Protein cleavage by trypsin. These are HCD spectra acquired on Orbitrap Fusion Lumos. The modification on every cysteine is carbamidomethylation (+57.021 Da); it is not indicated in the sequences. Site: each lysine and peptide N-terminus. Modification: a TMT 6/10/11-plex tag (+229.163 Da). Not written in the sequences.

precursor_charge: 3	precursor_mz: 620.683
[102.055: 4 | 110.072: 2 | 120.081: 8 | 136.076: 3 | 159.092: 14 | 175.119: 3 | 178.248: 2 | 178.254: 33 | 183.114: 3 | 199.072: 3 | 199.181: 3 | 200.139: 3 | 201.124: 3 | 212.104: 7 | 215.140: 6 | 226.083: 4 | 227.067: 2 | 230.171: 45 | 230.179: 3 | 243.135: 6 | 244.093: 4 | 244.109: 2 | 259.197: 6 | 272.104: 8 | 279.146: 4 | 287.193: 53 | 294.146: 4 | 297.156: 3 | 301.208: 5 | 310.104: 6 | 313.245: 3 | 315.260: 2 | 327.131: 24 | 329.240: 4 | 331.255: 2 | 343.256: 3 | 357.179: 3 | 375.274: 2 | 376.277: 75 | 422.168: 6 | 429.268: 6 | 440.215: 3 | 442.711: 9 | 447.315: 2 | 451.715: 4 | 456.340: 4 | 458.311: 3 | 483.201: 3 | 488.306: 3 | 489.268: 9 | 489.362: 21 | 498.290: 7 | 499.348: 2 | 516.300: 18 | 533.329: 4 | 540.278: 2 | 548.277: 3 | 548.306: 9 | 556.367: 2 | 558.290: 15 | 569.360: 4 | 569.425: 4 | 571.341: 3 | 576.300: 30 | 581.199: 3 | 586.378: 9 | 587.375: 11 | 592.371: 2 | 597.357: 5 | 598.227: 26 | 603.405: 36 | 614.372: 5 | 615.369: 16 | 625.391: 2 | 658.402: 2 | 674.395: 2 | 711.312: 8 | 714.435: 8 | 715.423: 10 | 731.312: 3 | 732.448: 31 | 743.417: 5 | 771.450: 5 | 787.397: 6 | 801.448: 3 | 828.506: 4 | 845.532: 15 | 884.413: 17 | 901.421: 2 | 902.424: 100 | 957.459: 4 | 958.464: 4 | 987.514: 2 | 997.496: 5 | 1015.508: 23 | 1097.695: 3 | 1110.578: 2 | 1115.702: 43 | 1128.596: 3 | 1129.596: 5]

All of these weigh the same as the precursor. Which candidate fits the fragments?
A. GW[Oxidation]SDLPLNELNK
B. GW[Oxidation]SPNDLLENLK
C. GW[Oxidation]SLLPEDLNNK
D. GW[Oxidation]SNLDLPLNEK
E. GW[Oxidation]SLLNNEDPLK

B, that is, GW[Oxidation]SPNDLLENLK.

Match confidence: good
What each peak is:
376.28 y1
489.36 y2
603.41 y3
732.45 y4
845.53 y5
287.19 b1
489.27 b2
576.30 b3
787.40 b5
902.42 b6
1015.51 b7
1128.60 b8
586.38 y3-NH3
714.44 y4-H2O
715.42 y4-NH3
828.51 y5-NH3
558.29 b3-H2O
884.41 b6-H2O
997.50 b7-H2O
1110.58 b8-H2O
259.20 a1
548.31 a3
987.51 a7
212.10 internal-PN
215.14 internal-LE-CO
226.08 internal-EN-H2O
243.14 internal-LE
244.09 internal-EN
327.13 internal-PND
357.18 internal-LEN
440.22 internal-PNDL
102.06 imm. E
159.09 imm. W
230.17 whole tag